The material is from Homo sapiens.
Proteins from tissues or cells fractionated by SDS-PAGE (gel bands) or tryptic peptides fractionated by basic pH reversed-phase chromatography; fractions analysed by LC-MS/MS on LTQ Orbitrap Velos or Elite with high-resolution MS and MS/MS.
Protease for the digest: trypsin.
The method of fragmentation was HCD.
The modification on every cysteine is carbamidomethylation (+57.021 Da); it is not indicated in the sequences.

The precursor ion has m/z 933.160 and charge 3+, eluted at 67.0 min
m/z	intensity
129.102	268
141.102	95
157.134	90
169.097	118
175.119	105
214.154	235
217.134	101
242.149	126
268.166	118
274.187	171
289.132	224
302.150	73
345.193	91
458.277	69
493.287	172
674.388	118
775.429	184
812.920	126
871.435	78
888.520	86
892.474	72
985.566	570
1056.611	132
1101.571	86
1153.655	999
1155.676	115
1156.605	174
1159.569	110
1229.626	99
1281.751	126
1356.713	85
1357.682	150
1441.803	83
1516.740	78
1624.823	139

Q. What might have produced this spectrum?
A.
- LAGPFPATHYSTLCKPAPLTGTLEVR, 0.99

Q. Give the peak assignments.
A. 175.119 -> y1+ | 274.187 -> y2+ | 674.388 -> y6+ | 775.429 -> y7+ | 888.520 -> y8+ | 985.566 -> y9+ | 493.287 -> y9++ | 1056.611 -> y10+ | 1153.655 -> y11+ | 1281.751 -> y12+ | 1156.605 -> y21++ | 242.149 -> b3+ | 892.474 -> b9+ | 871.435 -> b16++ | 157.134 -> a2+ | 214.154 -> a3+ | 141.102 -> int. PA-CO | 169.097 -> int. PA | 289.132 -> int. CK | 302.150 -> int. GPF

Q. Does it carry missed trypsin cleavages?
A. Count: 0.

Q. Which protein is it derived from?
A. Serine/threonine-protein kinase N1 (PKN1, Q16512), residues 304 to 329.

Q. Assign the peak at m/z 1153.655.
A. The peak at m/z 1153.655 is the ion y11+, which here means the last 11 residues (PAPLTGTLEVR), charge 1+.